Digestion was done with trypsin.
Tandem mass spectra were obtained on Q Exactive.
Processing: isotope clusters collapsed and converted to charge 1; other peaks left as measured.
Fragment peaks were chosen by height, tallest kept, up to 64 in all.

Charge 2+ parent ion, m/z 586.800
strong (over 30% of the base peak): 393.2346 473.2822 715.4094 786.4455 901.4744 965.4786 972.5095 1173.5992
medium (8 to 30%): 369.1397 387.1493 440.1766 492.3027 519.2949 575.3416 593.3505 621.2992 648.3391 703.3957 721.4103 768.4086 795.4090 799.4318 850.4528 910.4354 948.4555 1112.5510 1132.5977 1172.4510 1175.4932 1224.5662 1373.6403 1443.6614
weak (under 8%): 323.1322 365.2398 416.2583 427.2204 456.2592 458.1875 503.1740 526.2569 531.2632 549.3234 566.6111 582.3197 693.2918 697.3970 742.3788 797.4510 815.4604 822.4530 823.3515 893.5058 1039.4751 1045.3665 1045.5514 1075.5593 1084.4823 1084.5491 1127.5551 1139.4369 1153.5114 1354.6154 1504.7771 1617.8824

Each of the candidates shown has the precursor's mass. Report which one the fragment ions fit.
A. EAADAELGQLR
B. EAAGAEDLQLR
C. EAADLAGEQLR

A, namely EAADAELGQLR. Matches (b and y ions) = 8 for A, 3 for B and 5 for C.

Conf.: 99%
Fragment matches: 715.4094 [y6] | 473.2822 [y4] | 786.4455 [y7] | 901.4744 [y8] | 972.5095 [y9] | 369.1397 [b4-H2O] | 440.1766 [b5-H2O] | 387.1493 [b4] | 458.1875 [b5] | 456.2592 [y4-NH3] | 697.3970 [y6-H2O] | 416.2583 [y3]